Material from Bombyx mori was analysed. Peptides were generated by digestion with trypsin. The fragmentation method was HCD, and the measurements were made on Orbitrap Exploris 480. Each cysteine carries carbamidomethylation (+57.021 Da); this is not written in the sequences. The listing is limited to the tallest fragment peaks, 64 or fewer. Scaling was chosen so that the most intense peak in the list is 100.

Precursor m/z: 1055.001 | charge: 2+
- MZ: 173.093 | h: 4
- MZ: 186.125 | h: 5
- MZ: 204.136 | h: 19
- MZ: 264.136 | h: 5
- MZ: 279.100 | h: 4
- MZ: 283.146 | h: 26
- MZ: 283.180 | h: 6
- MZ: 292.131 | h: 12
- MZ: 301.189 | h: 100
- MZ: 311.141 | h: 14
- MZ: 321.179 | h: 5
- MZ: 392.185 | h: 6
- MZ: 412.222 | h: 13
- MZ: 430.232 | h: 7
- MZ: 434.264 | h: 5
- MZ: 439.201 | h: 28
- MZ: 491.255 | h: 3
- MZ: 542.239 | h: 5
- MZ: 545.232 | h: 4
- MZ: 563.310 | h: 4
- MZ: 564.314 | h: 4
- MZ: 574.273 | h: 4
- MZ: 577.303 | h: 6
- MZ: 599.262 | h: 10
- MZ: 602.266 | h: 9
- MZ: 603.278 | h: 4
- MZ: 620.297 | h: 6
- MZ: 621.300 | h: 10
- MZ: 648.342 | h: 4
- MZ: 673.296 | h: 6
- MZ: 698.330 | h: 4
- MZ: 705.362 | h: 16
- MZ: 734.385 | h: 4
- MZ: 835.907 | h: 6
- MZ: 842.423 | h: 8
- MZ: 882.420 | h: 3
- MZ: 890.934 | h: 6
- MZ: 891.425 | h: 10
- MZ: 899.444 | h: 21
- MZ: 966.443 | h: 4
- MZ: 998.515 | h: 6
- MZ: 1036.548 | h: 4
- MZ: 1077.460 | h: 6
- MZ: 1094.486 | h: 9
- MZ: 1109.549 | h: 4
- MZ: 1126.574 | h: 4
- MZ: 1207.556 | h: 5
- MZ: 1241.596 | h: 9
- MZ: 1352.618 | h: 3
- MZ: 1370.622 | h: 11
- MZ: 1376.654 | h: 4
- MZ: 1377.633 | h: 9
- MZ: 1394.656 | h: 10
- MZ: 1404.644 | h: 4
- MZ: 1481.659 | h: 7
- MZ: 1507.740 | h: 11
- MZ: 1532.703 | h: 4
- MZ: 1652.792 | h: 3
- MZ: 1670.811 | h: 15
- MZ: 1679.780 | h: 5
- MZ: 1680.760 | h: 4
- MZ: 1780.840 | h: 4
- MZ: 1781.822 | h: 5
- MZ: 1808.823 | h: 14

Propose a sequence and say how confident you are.
FYQYIH[Oxidation]DQVGHGAFEPGK, probability 90%

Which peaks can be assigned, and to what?
y2-H2O = 186.125; y2 = 204.136; internal YQ-CO = 264.136; a2 = 283.146; y3-H2O = 283.180; internal YQ = 292.131; y3 = 301.189; b2 = 311.141; y4-H2O = 412.222; y4 = 430.232; b3 = 439.201; a4 = 574.273; y5 = 577.303; b4 = 602.266; y12 2+ = 621.300; y6 = 648.342; b5-NH3 = 698.330; y7 = 705.362; y15 2+ = 835.907; y8 = 842.423; y9-NH3 = 882.420; y16-H2O 2+ = 890.934; y16-NH3 2+ = 891.425; y9 = 899.444; y10 = 998.515; y11-NH3 = 1109.549; y11 = 1126.574; y12 = 1241.596; y13-H2O = 1376.654; y13-NH3 = 1377.633; y13 = 1394.656; b11 = 1404.644; y14 = 1507.740; b13 = 1532.703; y15-H2O = 1652.792; y15 = 1670.811; b14 = 1679.780; y16-H2O = 1780.840; b15 = 1808.823

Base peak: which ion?
Ion y3 is the peak at m/z 301.189: the last 3 residues (PGK), charge 1+.

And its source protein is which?
Egg-specific protein (693022, Q17219), residues 377 to 394.

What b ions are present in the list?
b2, b3, b4, b11, b13, b14 and b15.

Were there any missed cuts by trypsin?
Zero.